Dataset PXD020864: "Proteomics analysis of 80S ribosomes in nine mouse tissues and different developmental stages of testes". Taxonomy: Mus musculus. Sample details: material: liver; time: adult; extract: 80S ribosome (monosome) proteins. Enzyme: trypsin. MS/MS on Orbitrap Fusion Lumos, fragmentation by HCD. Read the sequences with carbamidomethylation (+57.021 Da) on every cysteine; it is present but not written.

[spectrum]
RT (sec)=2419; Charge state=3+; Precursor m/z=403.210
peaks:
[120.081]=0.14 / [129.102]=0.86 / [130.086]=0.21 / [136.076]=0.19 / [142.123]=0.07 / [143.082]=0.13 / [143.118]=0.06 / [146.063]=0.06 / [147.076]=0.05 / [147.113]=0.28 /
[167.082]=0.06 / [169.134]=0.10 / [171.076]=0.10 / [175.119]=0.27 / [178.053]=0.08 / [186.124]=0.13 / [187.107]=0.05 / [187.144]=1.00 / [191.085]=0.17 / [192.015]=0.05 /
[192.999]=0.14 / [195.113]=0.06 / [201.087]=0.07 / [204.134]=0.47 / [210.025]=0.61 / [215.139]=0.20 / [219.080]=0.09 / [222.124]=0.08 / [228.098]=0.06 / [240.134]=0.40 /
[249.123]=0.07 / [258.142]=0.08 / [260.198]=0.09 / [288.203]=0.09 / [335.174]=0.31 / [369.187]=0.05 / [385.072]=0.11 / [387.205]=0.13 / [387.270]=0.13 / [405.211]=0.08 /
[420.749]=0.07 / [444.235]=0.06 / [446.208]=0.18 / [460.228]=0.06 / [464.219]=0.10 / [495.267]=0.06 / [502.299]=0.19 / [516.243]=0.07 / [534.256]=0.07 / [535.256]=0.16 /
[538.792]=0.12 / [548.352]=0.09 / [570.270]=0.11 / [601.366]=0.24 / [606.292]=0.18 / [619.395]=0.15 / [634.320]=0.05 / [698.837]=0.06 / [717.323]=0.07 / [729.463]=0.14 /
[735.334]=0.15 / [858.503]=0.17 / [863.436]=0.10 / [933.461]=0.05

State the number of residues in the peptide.
A total of 10 residues.

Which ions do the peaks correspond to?
175.119,y1
191.085,a2
219.080,b2
288.203,y2
387.270,y3
420.749,y7-H2O++
502.299,y4
538.792,y9++
601.366,y5
729.463,y6
858.503,y7

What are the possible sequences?
MSMEKVDVLR
Probability: 0.99
Other candidates: none